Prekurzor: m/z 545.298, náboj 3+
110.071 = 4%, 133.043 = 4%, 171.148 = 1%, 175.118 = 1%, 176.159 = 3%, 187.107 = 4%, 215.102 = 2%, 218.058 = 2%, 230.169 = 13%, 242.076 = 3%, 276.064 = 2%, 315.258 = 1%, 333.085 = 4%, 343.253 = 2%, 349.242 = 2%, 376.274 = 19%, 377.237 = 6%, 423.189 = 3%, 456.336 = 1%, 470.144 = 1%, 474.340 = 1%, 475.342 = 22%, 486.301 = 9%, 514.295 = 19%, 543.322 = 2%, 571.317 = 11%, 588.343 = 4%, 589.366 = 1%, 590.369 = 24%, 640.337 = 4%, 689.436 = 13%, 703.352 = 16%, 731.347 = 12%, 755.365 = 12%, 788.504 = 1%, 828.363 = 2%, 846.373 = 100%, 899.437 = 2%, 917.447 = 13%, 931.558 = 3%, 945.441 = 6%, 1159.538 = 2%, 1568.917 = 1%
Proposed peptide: [TMT6plex]-FHGC[Carbamidomethyl]DVVDVK[TMT6plex]
P(correct): 99%
Matched intensity: 88%
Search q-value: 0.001
Observed mass: 1632.872 Da
Order taken from the database: none
Ion assignments: 376.274 (y1 +K[TMT6plex]), 475.342 (y2 +V), 590.369 (y3 +D), 689.436 (y4 +V), 788.504 (y5 +V), 377.237 (b1 +[TMT6plex]-F), 514.295 (b2 +H), 571.317 (b3 +G), 731.347 (b4 +C[Carbamidomethyl]), 846.373 (b5 +D), 945.441 (b6 +V), 1159.538 (b8 +VD), 828.363 (b5-H2O), 349.242 (a1), 486.301 (a2), 543.322 (a3), 703.352 (a4), 917.447 (a6), 187.107 (int. DV-CO), 215.102 (int. DV), 218.058 (int. GC[Carbamidomethyl]), 276.064 (int. C[Carbamidomethyl]D), 333.085 (int. GC[Carbamidomethyl]D), 470.144 (int. HGC[Carbamidomethyl]D), 110.071 (imm(H)), 133.043 (imm(C(cam))), 230.169 (tag ion)

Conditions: Material from Nematostella vectensis was analysed. Conditions of this sample: material: decellularized mesoglea (extracellular matrix). Protein cleavage by trypsin. The instrument used was Q Exactive.